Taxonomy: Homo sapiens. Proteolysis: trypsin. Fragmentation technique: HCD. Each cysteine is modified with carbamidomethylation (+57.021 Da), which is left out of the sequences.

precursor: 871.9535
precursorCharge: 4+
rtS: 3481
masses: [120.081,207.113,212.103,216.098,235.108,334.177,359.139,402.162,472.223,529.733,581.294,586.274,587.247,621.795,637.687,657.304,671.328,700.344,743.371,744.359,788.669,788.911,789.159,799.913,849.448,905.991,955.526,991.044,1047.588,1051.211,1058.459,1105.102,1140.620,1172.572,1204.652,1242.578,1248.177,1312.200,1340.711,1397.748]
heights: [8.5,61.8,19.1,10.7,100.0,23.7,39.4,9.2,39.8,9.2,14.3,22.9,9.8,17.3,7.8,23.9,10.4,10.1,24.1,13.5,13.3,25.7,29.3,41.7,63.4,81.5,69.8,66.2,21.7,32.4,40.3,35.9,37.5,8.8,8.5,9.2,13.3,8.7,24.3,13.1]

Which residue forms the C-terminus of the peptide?
The residue is lysine (K).

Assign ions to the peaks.
ion	m/z
y5+	581.294
y13++	743.371
y14++	799.913
y15++	849.448
y16++	905.991
y17++	955.526
y18++	991.044
y19++	1047.588
y20++	1105.102
y21++	1140.620
y22++	1204.652
y23++	1248.177
y25++	1312.200
y26++	1340.711
y30+++	1051.211
b2+	235.108
b3+	334.177
a2+	207.113
int(PN)	212.103
int(SQ)	216.098
int(PNM(ox))	359.139
int(SQAD)	402.162
int(PNM(ox)I)	472.223
immonium F	120.081

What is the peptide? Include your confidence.
SFVPNM(ox)IGGASQADLAVLVISARKGEFETGFEK
Estimated confidence: secure, 99%
Could also be: none found